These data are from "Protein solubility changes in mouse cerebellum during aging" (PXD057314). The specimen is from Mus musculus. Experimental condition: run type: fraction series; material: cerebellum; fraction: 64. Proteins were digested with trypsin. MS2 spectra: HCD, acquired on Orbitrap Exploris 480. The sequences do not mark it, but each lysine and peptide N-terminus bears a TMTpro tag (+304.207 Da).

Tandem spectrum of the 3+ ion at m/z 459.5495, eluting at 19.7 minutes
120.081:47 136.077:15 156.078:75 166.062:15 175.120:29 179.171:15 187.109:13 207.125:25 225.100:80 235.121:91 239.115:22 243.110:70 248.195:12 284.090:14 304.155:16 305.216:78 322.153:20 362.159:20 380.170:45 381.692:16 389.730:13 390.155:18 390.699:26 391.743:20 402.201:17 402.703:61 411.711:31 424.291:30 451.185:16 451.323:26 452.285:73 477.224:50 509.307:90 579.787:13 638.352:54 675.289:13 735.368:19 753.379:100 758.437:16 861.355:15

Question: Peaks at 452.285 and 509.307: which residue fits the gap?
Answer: The interval measures 57.022 and matches glycine (G), residue mass 57.021.

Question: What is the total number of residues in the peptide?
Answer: The peptide is 9 residues long.

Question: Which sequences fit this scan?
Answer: FGEDM[+15.9949]PHSH 0.99

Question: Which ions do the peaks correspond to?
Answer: {"imm F": 120.081, "y1": 156.078, "int. PH-CO": 207.125, "y2-H2O": 225.100, "int. PH": 235.121, "y4 2+": 239.115, "y2": 243.110, "tag ion": 305.216, "int. PHS": 322.153, "y3-H2O": 362.159, "y3": 380.170, "a1": 424.291, "b1": 452.285, "y4": 477.224, "b2": 509.307, "b3": 638.352, "y6-CH4SO": 675.289, "b4-H2O": 735.368, "b4": 753.379, "y8-CH4SO": 861.355}

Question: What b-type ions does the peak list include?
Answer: b1, b2, b3 and b4.